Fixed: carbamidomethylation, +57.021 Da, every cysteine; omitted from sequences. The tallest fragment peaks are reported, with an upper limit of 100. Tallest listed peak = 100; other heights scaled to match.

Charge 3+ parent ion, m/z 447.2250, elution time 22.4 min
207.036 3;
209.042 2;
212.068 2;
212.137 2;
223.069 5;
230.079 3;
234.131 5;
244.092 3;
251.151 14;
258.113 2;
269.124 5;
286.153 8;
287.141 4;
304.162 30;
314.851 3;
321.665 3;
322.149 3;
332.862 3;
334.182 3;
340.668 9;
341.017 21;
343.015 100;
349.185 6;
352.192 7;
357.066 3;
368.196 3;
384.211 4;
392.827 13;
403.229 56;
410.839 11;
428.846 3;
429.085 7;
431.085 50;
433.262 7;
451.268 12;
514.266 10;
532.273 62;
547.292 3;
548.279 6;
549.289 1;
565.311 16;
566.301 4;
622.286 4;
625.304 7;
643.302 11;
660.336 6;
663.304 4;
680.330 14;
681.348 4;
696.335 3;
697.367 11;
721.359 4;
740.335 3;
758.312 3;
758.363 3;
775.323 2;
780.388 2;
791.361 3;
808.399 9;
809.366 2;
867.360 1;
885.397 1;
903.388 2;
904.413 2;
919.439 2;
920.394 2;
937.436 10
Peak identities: 304.16: y2+ +ER; 403.23: y3+ +V; 532.27: y4+ +E; 660.34: y5+ +Q; 251.15: b2+ +LH; 352.19: b3+ +T; 451.27: b4+ +V; 565.31: b5+ +N; 680.33: b6+ +D; 340.67: b6++; 808.40: b7+ +Q; 937.44: b8+ +E; 286.15: y2-H2O+; 514.27: y4-H2O+; 643.30: y5-NH3+; 321.67: y5-H2O++; 334.18: b3-H2O+; 433.26: b4-H2O+; 547.29: b5-H2O+; 548.28: b5-NH3+; 663.30: b6-NH3+; 791.36: b7-NH3+; 919.44: b8-H2O+; 920.39: b8-NH3+; 230.08: internal ND; 244.09: internal DQ
Proposed peptide: LHTVNDQEVER 0.99
Precursor error: +0.3 ppm; Backbone bonds with an ion: 8 of 10; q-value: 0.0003

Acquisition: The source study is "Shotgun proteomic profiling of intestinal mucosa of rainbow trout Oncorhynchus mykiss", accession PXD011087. The biological source of the sample is Oncorhynchus mykiss. Experimental condition: material: posterior intestinal mucosa; treatment: Yersinia ruckeri biotype 2 (A7959-11) bath exposure; time: 3 days post exposure; extract: FASP tryptic digest. Proteins were digested with trypsin. Recorded on TripleTOF 5600.